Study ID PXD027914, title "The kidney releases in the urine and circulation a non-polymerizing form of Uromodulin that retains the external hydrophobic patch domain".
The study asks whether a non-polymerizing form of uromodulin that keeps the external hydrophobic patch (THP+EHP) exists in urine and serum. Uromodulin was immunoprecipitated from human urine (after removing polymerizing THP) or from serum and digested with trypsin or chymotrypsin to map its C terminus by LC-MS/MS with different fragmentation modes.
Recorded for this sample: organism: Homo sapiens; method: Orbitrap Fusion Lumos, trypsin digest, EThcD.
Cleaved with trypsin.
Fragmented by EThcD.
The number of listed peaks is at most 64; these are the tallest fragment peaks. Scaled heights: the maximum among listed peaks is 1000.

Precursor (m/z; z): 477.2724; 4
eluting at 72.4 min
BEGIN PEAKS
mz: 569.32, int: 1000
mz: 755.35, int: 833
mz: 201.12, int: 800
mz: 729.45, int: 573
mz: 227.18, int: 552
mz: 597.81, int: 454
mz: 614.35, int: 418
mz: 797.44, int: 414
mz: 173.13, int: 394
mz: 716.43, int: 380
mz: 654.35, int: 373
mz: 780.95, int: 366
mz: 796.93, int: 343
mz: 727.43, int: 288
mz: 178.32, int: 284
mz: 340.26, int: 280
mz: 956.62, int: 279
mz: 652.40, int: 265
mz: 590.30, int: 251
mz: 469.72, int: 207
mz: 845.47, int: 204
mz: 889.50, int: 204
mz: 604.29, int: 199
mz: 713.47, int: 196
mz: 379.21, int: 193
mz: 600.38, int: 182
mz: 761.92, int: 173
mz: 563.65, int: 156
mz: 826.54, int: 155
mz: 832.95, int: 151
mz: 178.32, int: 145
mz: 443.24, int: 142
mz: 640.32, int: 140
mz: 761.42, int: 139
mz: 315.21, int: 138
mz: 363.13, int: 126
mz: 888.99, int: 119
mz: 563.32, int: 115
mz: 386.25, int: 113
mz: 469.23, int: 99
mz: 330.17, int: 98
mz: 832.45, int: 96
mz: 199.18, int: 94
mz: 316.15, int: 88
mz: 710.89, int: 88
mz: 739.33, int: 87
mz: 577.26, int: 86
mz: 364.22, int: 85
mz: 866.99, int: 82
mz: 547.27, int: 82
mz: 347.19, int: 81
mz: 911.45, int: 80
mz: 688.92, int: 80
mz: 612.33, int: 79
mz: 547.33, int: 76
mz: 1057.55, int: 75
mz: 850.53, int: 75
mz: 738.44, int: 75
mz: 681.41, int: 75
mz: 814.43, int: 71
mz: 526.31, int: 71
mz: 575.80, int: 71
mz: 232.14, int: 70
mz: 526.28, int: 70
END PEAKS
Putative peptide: SLEEAGIPKDHILTAALK, probability 99%
PTMs: none
Calculated monoisotopic mass: 1905.0571 Da
Precursor error: +1.8 ppm
Matched intensity: 59%
Residues whose order the peaks leave open: S1-L2, I7-P8, K9-D10
What each peak is:
BEGIN PEAKS
mz: 569.32, int: 1000 "y16+++"
mz: 755.35, int: 833 "?"
mz: 201.12, int: 800 "b2"
mz: 729.45, int: 573 "?"
mz: 227.18, int: 552 "IL internal"
mz: 597.81, int: 454 "c11++"
mz: 614.35, int: 418 "?"
mz: 797.44, int: 414 "c15++ isotope"
mz: 173.13, int: 394 "a2"
mz: 716.43, int: 380 "z14++"
mz: 654.35, int: 373 "c12++"
mz: 780.95, int: 366 "z15++"
mz: 796.93, int: 343 "c15++"
mz: 727.43, int: 288 "?"
mz: 178.32, int: 284 "?"
mz: 340.26, int: 280 "?"
mz: 956.62, int: 279 "?"
mz: 652.40, int: 265 "z12++"
mz: 590.30, int: 251 "?"
mz: 469.72, int: 207 "?"
mz: 845.47, int: 204 "z16++"
mz: 889.50, int: 204 "c17++ isotope"
mz: 604.29, int: 199 "c6"
mz: 713.47, int: 196 "z7"
mz: 379.21, int: 193 "?"
mz: 600.38, int: 182 "z6"
mz: 761.92, int: 173 "c14++ isotope"
mz: 563.65, int: 156 "?"
mz: 826.54, int: 155 "?"
mz: 832.95, int: 151 "c16++ isotope"
mz: 178.32, int: 145 "?"
mz: 443.24, int: 142 "?"
mz: 640.32, int: 140 "?"
mz: 761.42, int: 139 "c14++"
mz: 315.21, int: 138 "z3"
mz: 363.13, int: 126 "?"
mz: 888.99, int: 119 "c17++"
mz: 563.32, int: 115 "?"
mz: 386.25, int: 113 "z4"
mz: 469.23, int: 99 "?"
mz: 330.17, int: 98 "b3"
mz: 832.45, int: 96 "c16++"
mz: 199.18, int: 94 "IL-CO internal"
mz: 316.15, int: 88 "?"
mz: 710.89, int: 88 "c13++"
mz: 739.33, int: 87 "?"
mz: 577.26, int: 86 "?"
mz: 364.22, int: 85 "?"
mz: 866.99, int: 82 "?"
mz: 547.27, int: 82 "c5"
mz: 347.19, int: 81 "c3"
mz: 911.45, int: 80 "?"
mz: 688.92, int: 80 "y13++"
mz: 612.33, int: 79 "?"
mz: 547.33, int: 76 "z10++"
mz: 1057.55, int: 75 "c10"
mz: 850.53, int: 75 "z8"
mz: 738.44, int: 75 "?"
mz: 681.41, int: 75 "?"
mz: 814.43, int: 71 "c8"
mz: 526.31, int: 71 "y15+++"
mz: 575.80, int: 71 "?"
mz: 232.14, int: 70 "?"
mz: 526.28, int: 70 "?"
END PEAKS